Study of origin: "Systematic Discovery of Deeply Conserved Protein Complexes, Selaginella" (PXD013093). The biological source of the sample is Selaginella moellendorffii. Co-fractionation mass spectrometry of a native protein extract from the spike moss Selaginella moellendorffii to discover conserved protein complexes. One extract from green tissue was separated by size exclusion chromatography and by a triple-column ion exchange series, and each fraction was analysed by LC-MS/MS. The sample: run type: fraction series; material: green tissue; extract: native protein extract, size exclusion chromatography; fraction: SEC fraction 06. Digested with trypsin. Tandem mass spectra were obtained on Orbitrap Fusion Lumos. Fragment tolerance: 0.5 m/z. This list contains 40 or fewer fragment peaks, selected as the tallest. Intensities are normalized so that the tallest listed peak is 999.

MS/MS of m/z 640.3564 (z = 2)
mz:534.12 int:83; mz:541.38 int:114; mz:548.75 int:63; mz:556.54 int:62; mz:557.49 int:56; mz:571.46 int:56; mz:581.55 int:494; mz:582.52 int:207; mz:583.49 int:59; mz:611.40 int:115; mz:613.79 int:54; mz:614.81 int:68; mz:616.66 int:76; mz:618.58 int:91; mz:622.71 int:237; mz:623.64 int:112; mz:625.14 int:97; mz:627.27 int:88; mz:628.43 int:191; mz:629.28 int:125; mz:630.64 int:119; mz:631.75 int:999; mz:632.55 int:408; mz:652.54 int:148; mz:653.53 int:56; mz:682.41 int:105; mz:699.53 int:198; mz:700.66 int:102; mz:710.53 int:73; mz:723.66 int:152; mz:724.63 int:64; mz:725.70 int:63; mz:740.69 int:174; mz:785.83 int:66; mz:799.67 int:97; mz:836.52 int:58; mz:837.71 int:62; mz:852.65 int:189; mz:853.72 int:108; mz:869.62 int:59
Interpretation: QADIEAAPPVLR (probable, 90%)
Modified residues: none | Explained intensity: 54% | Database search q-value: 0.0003
Fragment ions:
ion	m/z
y5	581.55
y5 isotope	582.52
b6-17	611.40
b6	628.43
parent-18^2+	631.75
y6	652.54
y6 isotope	653.53
b7-17	682.41
b7	699.53
b7 isotope	700.66
y7	723.66
y7 isotope	724.63
y8	852.65
y8 isotope	853.72